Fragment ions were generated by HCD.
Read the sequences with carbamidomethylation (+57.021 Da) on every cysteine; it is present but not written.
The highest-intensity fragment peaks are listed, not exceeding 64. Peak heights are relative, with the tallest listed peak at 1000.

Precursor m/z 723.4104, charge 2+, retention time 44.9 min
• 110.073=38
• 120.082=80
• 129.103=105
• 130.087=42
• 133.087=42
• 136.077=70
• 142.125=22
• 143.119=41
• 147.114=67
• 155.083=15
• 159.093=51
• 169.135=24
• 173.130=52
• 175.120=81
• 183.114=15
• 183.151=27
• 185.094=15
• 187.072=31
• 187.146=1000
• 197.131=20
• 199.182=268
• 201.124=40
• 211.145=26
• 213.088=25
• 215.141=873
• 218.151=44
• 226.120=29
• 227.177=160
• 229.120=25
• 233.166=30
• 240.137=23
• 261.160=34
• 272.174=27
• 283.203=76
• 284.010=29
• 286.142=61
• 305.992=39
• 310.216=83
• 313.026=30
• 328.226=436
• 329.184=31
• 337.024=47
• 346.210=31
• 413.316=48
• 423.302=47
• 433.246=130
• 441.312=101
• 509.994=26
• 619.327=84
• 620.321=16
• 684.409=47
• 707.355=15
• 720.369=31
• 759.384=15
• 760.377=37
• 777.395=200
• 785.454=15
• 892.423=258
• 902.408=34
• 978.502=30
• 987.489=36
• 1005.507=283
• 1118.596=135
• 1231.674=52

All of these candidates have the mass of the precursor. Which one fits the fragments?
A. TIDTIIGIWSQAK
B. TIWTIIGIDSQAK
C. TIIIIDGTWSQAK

TIIIIDGTWSQAK (C).

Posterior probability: 0.99
Peaks accounted for: 129.103 y1-H2O; 130.087 y1-NH3; 147.114 y1; 159.093 imm. W; 187.146 a2; 197.131 b2-H2O; 199.182 int. II-CO; 201.124 y2-NH3; 215.141 b2; 218.151 y2; 227.177 int. II; 229.120 int. ID; 286.142 int. IDG; 310.216 b3-H2O; 328.226 b3; 329.184 y3-NH3; 346.210 y3; 413.316 a4; 423.302 b4-H2O; 433.246 y4; 441.312 b4; 619.327 y5; 720.369 y6; 759.384 y7-H2O; 760.377 y7-NH3; 777.395 y7; 892.423 y8; 987.489 y9-H2O; 1005.507 y9; 1118.596 y10; 1231.674 y11